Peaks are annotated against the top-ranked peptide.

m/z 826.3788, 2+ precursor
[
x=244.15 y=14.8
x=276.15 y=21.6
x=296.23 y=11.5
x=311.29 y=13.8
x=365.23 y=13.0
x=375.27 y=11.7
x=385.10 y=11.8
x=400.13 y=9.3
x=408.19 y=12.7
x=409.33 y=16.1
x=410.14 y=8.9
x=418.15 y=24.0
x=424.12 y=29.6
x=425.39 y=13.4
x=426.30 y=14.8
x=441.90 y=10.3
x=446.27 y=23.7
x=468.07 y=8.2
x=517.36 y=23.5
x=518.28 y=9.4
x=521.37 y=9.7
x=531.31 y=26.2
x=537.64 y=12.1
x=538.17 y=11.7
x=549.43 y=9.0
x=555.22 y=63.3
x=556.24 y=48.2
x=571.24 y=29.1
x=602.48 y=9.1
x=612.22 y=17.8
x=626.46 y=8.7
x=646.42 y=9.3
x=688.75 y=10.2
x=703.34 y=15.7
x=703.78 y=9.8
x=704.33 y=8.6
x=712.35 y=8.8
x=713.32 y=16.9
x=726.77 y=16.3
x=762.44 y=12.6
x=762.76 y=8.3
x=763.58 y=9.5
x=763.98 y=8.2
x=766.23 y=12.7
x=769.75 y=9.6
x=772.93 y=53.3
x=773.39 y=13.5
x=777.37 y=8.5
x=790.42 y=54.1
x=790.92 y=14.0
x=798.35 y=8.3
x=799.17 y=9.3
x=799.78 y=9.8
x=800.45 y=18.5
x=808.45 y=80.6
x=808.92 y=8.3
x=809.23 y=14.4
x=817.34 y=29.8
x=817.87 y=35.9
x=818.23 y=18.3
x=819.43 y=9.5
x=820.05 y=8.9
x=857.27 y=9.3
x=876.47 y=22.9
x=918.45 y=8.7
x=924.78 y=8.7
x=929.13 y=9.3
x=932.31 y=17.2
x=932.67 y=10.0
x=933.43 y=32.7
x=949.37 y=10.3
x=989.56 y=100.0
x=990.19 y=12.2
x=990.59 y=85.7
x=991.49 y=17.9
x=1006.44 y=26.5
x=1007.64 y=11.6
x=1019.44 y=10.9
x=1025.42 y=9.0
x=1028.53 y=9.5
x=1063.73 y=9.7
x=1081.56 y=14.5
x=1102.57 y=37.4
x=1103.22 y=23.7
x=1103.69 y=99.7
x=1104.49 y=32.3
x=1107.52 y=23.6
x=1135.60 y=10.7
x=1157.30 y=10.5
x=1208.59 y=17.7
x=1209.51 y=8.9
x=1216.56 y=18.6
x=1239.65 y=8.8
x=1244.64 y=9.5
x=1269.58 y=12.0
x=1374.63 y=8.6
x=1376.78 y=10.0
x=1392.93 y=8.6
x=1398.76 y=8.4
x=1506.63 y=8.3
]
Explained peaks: {"y2-NH3": 244.15, "y3": 408.19, "b5-H2O": 426.30, "y4": 571.24, "b7": 646.42, "b8": 703.34, "b10": 918.45, "y7": 949.37, "y8": 1006.44, "y8 isotope": 1007.64, "b11": 1081.56, "y9": 1107.52, "y10": 1208.59, "y10 isotope": 1209.51, "b12": 1244.64, "b13-NH3": 1374.63}
Peptide: SAVDATTGNTYYFNK
Conf.: high
Lower-ranked matches: -
PTMs: none
Elemental formula: C73H106N18O26
Monoisotopic mass: 1650.7526 Da
Precursor error: -5.8 ppm
Share of listed intensity explained: 12%
Cleavages seen: 7 of 14
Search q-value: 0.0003
From protein: WW domain-containing protein (AB1Y20_001848, A0AB34KCJ4)
Protein positions: 129-143
Species: Prymnesium parvum
Measured neutral mass: 1650.743 Da

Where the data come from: The material is from Prymnesium parvum. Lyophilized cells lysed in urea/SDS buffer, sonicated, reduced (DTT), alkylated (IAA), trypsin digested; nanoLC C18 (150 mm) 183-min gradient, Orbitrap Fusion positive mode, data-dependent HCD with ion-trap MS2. Sample details: strain: 12B1; material: lyophilized cell pellet; extract: tryptic peptides (urea/SDS lysate). Proteins were cut into peptides with trypsin. For these measurements the instrument was Orbitrap Fusion and fragmentation was done by CID. Fragment masses are of low resolution, good to about 0.5 m/z.